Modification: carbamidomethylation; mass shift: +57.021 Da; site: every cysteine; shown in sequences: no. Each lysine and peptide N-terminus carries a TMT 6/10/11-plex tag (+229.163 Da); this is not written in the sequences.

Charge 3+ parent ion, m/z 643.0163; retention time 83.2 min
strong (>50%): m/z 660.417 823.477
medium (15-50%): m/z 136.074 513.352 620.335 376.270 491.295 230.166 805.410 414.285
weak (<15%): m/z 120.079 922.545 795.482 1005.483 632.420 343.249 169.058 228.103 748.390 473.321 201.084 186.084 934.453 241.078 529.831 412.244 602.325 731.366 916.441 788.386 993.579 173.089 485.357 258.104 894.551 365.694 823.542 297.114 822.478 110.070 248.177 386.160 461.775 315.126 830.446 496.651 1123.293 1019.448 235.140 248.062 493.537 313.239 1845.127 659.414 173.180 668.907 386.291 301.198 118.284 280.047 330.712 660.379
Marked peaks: 660.417 b4, 823.477 b5, 136.074 immonium Y, 513.352 b3, 620.335 y3, 376.270 y1, 491.295 y2, 230.166 cleaved tag, 805.410 y5, 414.285 b2, 120.079 immonium F, 922.545 b6, 795.482 a5, 1005.483 y7, 632.420 a4, 343.249 b1, 748.390 y4, 201.084 internal-AE, 186.084 internal-GQ, 934.453 y6, 602.325 y3-H2O, 731.366 y4-NH3, 916.441 y6-H2O, 788.386 y5-NH3, 993.579 b7, 173.089 internal-AE-CO, 485.357 a3, 258.104 internal-QE, 894.551 a6, 365.694 y4-H2O^2+, 297.114 internal-EGQ-H2O, 386.160 internal-AEGQ, 315.126 internal-EGQ, 386.291 a2
Putative peptide: IAVFYVAEGQEDK 0.99
Molecular formula: C83[13C]8H141N17[15N]2O26
Mass error: -12.1 ppm
Protein match: Ral GTPase-activating protein subunit alpha-1 (Ralgapa1, Q6GYP7)
Protein positions: 1809-1821
Observed mass: 1926.027 Da
Residues the ladder does not order: none

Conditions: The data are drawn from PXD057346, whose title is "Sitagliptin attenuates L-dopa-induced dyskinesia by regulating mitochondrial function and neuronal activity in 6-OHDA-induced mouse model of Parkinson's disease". The sample was prepared from Mus musculus. Conditions of this sample: run type: fraction series; material: striatum; mixed conditions: vehicle + L-dopa and sitagliptin + L-dopa; fraction: fraction 05. The proteins underwent trypsin digestion. The fragmentation method was HCD, and the measurements were made on Orbitrap Exploris 240.